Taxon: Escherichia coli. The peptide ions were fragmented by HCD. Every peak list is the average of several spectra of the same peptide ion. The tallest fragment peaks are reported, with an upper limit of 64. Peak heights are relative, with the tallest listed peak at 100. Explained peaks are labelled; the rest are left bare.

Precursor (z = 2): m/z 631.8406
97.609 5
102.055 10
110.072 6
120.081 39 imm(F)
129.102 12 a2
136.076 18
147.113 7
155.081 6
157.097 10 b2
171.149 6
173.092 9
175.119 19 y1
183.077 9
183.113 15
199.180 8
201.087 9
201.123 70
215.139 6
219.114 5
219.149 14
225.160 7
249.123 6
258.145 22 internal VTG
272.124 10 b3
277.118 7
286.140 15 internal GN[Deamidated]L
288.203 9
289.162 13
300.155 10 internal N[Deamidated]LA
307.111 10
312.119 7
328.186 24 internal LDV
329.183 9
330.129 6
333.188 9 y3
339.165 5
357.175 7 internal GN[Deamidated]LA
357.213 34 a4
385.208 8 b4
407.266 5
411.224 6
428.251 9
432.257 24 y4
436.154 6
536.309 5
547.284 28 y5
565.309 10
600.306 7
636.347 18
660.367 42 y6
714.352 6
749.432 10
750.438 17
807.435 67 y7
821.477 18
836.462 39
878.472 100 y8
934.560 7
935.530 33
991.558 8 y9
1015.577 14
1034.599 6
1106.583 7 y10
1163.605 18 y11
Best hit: VGN[Deamidated]LAFLDVTGR (secure, 99%)
Theoretical neutral mass: 1261.6667 Da
Bonds covered: 10 of 11
Organism: Escherichia coli
Order not shown by the fragments: T10-G11